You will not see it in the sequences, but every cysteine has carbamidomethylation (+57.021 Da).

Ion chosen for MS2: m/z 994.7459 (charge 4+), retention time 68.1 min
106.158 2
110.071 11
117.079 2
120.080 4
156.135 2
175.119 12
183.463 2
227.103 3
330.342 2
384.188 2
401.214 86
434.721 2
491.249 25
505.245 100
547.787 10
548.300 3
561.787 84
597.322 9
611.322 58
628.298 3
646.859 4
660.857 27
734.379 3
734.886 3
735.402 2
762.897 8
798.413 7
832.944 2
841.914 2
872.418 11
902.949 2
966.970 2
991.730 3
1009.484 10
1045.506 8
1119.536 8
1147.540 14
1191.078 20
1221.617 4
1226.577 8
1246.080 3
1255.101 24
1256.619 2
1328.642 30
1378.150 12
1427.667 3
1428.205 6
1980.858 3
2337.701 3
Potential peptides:
1) (ac)-ATEQRPFHLVVFGASGFTGQFVTEEVAREQVDPER (prob. 90%)
Mods: acetylation on the N-terminus
Theoretical neutral mass: 3974.9551 Da
Mass error: -0.2 ppm
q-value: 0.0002
Source protein: Saccharopine dehydrogenase-like oxidoreductase (SCCPDH, Q8NBX0)
Position in protein: 2-36
Observed mass: 3974.954 Da
Order not fixed by the main ion series: A1-R5, P6-F7, G16-F17, T18-D32, P33-E34
Peak labels: 175.119 y1 | 401.214 y3 | 1045.506 y18^2 | 1147.540 y20^2 | 1191.078 y21^2 | 1226.577 y22^2 | 1255.101 y23^2 | 1328.642 y24^2 | 1378.150 y25^2 | 628.298 b5 | 872.418 b7 | 1009.484 b8 | 505.245 b8^2 | 561.787 b9^2 | 1221.617 b10 | 611.322 b10^2 | 660.857 b11^2 | 734.379 b12^2 | 762.897 b13^2 | 798.413 b14^2 | 384.188 y3-NH3 | 1246.080 y23-H2O^2 | 832.944 b15-H2O^2 | 227.103 internal PE | 110.071 imm(H) | 120.080 imm(F) | 734.886 b12^2 iso1

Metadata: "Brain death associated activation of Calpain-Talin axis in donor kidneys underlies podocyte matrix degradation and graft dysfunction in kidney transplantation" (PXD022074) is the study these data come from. The sample under study is from Homo sapiens. The sample: run type: fraction series; material: kidney cortex biopsy, pooled; fraction: gel slice 15. Enzyme used for proteolysis: trypsin. The spectra were recorded on Q Exactive HF.